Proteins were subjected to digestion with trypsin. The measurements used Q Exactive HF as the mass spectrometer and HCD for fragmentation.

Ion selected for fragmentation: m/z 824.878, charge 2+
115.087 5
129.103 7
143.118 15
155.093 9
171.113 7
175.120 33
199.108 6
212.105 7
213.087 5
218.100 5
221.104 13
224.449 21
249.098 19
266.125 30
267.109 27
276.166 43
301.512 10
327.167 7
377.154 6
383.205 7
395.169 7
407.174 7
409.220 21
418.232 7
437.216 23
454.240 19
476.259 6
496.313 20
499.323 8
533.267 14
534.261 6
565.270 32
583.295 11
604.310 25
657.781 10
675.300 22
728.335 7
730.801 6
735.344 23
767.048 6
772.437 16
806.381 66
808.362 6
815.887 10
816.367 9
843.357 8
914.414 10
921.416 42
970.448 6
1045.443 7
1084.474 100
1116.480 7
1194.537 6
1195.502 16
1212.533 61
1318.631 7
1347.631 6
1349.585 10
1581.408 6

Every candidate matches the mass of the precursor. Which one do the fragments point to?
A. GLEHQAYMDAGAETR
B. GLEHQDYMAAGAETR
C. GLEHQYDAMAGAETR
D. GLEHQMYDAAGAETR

Option C, GLEHQYDAMAGAETR. Looking at matched b and y ions, we get 13 for A, 15 for B, 19 for C and 13 for D.

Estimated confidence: 99%
Explained peaks:
143.118: a2
171.113: b2
175.120: y1
249.098: int(EH-H2O)
266.125: int(HQ)
267.109: int(EH)
276.166: y2
395.169: int(EHQ)
409.220: a4
437.216: b4
533.267: y5
565.270: b5
604.310: y6
675.300: y12^2+
728.335: b6
735.344: y7
806.381: y8
816.367: precursor-NH3^2+
843.357: b7
914.414: b8
921.416: y9
1045.443: b9
1084.474: y10
1116.480: b10
1194.537: y11-H2O
1195.502: y11-NH3
1212.533: y11
1349.585: y12